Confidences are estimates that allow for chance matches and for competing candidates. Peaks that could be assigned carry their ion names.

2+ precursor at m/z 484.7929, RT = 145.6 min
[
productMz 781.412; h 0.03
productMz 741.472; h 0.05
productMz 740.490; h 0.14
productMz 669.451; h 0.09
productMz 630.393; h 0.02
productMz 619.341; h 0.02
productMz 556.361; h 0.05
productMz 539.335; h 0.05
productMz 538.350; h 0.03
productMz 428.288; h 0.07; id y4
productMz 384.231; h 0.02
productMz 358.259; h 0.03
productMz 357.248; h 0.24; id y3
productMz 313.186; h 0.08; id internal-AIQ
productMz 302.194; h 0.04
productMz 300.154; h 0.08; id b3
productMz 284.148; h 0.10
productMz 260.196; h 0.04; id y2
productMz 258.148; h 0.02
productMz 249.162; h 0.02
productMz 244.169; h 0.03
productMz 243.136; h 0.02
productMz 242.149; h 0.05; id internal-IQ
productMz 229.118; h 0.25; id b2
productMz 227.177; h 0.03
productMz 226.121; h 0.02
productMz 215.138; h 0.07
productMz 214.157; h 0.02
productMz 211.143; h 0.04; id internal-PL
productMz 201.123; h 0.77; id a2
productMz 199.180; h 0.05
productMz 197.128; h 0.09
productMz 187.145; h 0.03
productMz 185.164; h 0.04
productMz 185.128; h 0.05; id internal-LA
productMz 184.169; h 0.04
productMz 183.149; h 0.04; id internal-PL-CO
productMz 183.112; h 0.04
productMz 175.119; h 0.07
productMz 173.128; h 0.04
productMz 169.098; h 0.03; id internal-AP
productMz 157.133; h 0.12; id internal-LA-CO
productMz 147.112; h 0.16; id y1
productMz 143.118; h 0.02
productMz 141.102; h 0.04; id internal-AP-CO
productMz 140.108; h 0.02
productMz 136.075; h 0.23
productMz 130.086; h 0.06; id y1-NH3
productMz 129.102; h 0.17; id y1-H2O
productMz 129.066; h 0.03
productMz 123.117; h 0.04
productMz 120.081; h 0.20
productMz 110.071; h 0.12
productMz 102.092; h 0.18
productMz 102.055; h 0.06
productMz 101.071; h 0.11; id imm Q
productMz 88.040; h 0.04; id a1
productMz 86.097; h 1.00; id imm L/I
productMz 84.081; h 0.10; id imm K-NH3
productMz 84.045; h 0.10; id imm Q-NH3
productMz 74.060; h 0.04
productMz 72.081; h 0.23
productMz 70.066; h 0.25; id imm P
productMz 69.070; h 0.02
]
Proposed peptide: DLAIQAPLK
Confidence: 0.99
Other candidates: nothing close
Modifications: none
Elemental formula: C44H77N11O13
Calculated mass: 967.5702 Da
Precursor error: +1.0 ppm
Matched intensity: 61%
Cleavages seen: 6 of 8
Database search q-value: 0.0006
Taxon: Danio rerio
Order not shown by the fragments: D1-L2, I4-Q5

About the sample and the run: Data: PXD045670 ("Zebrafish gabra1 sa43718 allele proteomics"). The specimen is from Danio rerio. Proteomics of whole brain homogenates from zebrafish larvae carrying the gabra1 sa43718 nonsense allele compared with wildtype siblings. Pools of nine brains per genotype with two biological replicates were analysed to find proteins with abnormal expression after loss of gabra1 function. Sample conditions: material: whole brain homogenate. Enzyme: trypsin. The data come from Q Exactive.